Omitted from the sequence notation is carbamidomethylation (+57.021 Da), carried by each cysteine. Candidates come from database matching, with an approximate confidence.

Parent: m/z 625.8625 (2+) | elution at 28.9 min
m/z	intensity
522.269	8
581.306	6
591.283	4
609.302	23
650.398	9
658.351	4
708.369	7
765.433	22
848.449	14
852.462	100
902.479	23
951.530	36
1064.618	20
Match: SVLVSN(+0.98)GVLHPK (prob. 95%)
Mass error: +5.9 ppm; Share of listed intensity explained: 69%; Cleavages seen: 6 of 11; Precursor neutral mass: 1249.710 Da; Residues whose order the peaks leave open: S1-V2, V8-K12
Peak annotations: 650.40 (y6), 765.43 (y7), 852.46 (y8), 951.53 (y9), 1064.62 (y10), 658.35 (b7)

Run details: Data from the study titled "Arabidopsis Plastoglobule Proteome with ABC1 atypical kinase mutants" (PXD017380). The sample was taken from Arabidopsis thaliana. Sample details: strain: Col-0; time: 2.5 weeks growth; medium: soil, 16 hour photoperiod. The proteins had been digested by trypsin. Acquisition was done on Q Exactive.